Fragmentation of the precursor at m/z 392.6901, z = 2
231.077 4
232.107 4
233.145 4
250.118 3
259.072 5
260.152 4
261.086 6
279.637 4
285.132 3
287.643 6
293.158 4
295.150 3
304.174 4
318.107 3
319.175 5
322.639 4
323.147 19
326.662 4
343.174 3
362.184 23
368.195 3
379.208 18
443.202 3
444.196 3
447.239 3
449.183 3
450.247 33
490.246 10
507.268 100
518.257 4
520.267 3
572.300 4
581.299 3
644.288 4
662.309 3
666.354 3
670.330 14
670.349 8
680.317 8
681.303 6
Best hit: NYGAFGR, probability 99%
Theoretical neutral mass: 783.3664 Da | Residues the ladder does not order: F5-R7
Peak assignments: 507.268 [y5], 450.247 [y4], 362.184 [y3-17], 379.208 [y3], 670.330 [y6], 490.246 [y5-17], 261.086 [b2-17], 318.107 [b3-17], 250.118 [a2]

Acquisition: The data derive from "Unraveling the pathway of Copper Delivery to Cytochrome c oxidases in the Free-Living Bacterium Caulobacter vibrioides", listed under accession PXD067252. The sample material stems from Caulobacter vibrioides NA1000. Sample details: strain: NA1000; material: whole cells. Proteins were proteolysed with trypsin. Spectrometer: timsTOF Pro.